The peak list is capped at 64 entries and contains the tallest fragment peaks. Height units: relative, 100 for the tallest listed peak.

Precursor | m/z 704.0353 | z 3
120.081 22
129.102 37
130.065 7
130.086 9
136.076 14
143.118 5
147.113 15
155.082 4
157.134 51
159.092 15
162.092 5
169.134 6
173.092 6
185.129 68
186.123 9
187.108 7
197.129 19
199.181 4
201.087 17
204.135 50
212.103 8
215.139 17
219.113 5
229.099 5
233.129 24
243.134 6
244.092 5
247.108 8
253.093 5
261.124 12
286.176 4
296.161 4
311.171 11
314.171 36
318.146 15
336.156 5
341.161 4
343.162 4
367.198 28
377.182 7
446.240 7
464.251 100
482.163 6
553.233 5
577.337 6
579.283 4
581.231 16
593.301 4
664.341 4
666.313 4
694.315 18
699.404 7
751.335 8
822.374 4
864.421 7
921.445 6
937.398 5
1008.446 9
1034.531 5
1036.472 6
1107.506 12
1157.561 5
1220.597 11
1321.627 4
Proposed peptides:
#1 IAEIADGLGIHDDNVIPYGK - 90%
Modifications: none | Formula: C94H148N24O31 | Monoisotopic mass: 2109.0742 Da | Intensity explained: 68% | Cleavages seen: 9 of 19 | Protein: Formate--tetrahydrofolate ligase (fhs, Q73RR6) | Residues: 16-35 | Observed mass: 2109.084 Da | Order taken from the database: I1-A2, I4-L8, G9-I10, H11-V15
What each peak is: 129.102 is y1-H2O, 130.086 is y1-NH3, 136.076 is imm(Y), 147.113 is y1, 157.134 is a2, 173.092 is int AE-CO, 185.129 is b2, 186.123 is y2-H2O, 187.108 is y2-NH3, 201.087 is int AE, 204.135 is y2, 215.139 is int EI-CO, 233.129 is int PY-CO, 243.134 is int EI, 244.092 is int ADG, 253.093 is int HD, 261.124 is int PY, 286.176 is a3, 296.161 is b3-H2O, 314.171 is b3, 318.146 is int PYG, 343.162 is int DGLG, 367.198 is y3, 446.240 is y4-H2O, 464.251 is y4, 482.163 is int HDDN, 577.337 is y5, 579.283 is y10++, 664.341 is y12++, 1157.561 is y10

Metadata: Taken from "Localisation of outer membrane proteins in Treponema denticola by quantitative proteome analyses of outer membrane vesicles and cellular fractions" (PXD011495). Source species: Treponema denticola ATCC 35405. Sample details: strain: ATCC 35405. The peptides come from proteins digested with trypsin. Precursors were fragmented using HCD; instrument: Q Exactive.